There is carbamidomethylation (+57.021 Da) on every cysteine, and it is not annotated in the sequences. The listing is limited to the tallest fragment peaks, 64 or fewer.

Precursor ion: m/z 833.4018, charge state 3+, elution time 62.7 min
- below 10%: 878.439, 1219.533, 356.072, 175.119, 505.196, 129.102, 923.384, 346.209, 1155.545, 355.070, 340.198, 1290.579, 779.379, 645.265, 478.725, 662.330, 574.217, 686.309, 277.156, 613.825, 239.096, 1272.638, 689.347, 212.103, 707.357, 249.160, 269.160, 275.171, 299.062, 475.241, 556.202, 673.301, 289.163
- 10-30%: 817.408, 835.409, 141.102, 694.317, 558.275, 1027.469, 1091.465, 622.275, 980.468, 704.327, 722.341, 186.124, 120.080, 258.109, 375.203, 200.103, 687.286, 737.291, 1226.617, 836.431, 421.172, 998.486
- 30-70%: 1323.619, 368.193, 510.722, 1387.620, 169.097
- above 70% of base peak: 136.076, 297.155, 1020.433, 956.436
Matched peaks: 175.12 [y1 +R], 289.16 [y2 +N], 475.24 [y3 +W], 622.28 [y4 +M[Oxidation]], 737.29 [y5 +D], 923.38 [y6 +W], 1020.43 [y7 +P], 510.72 [y7++], 1091.47 [y8 +A], 1219.53 [y9 +Q], 1290.58 [y10 +A], 1387.62 [y11 +P], 694.32 [y11++], 258.11 [b2 +QE], 421.17 [b3 +Y], 722.34 [b6 +TSL], 835.41 [b7 +L], 998.49 [b8 +Y], 558.28 [y4-CH4SO], 673.30 [y5-CH4SO], 956.44 [y7-CH4SO], 478.73 [y7-CH4SO++], 1027.47 [y8-CH4SO], 1323.62 [y11-CH4SO], 505.20 [b4-NH3], 704.33 [b6-H2O], 817.41 [b7-H2O], 980.47 [b8-H2O], 141.10 [internal-PA-CO], 169.10 [internal-PA], 200.10 [internal-AQ], 249.16 [internal-LY-CO], 277.16 [internal-LY], 297.16 [internal-PAQ], 368.19 [internal-PAQA], 136.08 [imm. Y]
Peptide: QEYTSLLYIPAQAPWDM[Oxidation]WNR
Match probability: 99%
Formula: C115H164N28O33S
Monoisotopic mass: 2497.1736 Da
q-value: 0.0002
Measured neutral mass: 2497.184 Da
Stretches of unproven order: Q1-E2, T4-L6

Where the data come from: Digestion enzyme: trypsin. Precursors were fragmented using HCD; instrument: Q Exactive.